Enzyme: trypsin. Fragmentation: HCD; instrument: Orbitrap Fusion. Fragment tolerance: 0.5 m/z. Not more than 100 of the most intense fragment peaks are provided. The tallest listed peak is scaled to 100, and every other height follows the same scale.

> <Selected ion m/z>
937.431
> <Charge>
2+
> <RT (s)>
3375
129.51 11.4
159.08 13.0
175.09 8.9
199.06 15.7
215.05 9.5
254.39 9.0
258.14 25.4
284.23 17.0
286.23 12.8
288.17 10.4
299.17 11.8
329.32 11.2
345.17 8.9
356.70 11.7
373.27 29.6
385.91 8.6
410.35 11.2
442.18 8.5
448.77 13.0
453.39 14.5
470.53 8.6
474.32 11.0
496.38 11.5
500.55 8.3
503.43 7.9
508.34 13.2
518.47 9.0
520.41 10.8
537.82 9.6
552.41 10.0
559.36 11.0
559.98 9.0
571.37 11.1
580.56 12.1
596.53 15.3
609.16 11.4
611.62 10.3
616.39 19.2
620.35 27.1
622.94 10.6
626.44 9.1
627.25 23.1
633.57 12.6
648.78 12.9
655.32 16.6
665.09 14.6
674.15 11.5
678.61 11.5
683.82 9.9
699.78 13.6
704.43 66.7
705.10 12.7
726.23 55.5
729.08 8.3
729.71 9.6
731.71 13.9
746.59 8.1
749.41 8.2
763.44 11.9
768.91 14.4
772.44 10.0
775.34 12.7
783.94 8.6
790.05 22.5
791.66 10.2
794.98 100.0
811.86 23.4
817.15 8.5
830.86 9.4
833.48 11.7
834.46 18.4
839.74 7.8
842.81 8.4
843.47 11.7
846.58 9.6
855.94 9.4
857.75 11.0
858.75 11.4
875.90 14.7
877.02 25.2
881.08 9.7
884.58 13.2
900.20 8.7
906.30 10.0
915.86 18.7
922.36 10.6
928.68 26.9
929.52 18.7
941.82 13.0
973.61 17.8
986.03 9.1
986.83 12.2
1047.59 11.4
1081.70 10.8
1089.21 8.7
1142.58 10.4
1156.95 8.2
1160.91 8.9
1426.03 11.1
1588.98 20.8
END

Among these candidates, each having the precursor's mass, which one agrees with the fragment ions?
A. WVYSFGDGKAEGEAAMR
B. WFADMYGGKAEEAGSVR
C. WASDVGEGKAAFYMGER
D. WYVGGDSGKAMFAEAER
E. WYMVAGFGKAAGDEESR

A; WVYSFGDGKAEGEAAMR. Counting the matched b and y ions gives 12 for A, 4 for B, 6 for C, 4 for D and 6 for E.

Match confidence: 98%
Fragment assignments: y15²⁺ (794.98); y14-H2O²⁺ (704.43); parent-H2O²⁺ (928.68); a2 (258.14); y8 (834.46); a5 (655.32); y12²⁺ (596.53); a4 (508.34); b2 (286.23); y7 (763.44); y2-H2O (288.17); y1 (175.09)